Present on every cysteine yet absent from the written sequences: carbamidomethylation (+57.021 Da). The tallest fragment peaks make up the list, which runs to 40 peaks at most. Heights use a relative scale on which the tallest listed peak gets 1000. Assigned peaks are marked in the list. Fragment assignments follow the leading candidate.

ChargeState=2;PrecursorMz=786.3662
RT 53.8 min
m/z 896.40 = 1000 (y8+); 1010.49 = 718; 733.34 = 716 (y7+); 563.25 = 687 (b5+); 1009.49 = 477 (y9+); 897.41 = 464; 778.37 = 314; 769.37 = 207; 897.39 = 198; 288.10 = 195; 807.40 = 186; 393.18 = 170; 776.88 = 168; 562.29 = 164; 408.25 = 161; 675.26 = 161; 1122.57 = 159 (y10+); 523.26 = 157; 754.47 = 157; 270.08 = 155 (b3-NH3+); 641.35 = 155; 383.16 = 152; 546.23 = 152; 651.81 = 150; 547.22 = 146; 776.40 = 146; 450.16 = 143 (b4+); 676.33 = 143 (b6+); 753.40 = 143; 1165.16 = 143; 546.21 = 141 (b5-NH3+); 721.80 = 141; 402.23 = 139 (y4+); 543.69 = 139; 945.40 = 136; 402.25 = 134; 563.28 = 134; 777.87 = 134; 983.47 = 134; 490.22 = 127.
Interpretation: NGDYLLYDTDPASK
ID confidence: strong
Monoisotopic mass: 1570.7151 Da
Protein: Cell wall assembly regulator SMI1 (SAMN05444388_102142, A0A1M5IK78)
Neutral mass: 1570.718 Da
Order not fixed by the main ion series: N1-Y4, D8-D10, P11-K14

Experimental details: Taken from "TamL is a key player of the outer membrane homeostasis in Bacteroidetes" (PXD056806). The sample under study is from Flavobacterium johnsoniae. The sample: medium: CYE medium. The protease used was trypsin. Mass spectrometer: timsTOF Pro.